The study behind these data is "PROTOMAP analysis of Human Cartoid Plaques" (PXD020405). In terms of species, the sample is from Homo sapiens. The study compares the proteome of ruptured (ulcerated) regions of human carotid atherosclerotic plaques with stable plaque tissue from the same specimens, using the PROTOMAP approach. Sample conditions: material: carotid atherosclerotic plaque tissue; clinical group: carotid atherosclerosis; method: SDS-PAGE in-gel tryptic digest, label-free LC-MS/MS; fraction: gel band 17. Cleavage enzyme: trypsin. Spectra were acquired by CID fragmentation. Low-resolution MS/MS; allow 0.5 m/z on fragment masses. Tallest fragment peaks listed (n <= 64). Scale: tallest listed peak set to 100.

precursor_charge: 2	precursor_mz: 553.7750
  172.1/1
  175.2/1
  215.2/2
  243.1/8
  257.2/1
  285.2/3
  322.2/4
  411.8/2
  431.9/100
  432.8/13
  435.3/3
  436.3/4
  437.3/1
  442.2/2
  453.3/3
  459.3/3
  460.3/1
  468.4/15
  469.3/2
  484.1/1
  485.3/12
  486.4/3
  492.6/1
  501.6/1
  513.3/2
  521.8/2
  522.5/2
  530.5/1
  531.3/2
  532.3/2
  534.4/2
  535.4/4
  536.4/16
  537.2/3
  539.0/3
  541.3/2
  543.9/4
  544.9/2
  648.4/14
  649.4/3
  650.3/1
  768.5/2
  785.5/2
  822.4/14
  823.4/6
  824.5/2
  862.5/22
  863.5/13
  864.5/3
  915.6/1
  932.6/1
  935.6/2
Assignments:
mz,ion
175.2,y1 +R
322.2,y2 +M[+15.9949]
435.3,y3 +L
648.4,y5 +VN
822.4,y6 +C[+71.0371]
411.8,y6^2+
468.4,y7^2+ +L
285.2,b3 +GNL
459.3,b4 +C[+71.0371]
460.3,b4 isotope
649.4,y5 isotope
823.4,y6 isotope
What it could be:
#1 GNLC[+71.0371]VNLM[+15.9949]R, highly likely
Modifications: propionamide on C4 and oxidation on M8
Molecular formula: C44H79N15O14S2
Theoretical neutral mass: 1105.5372 Da
Backbone bonds with an ion: 6 of 8
Measured neutral mass: 1105.535 Da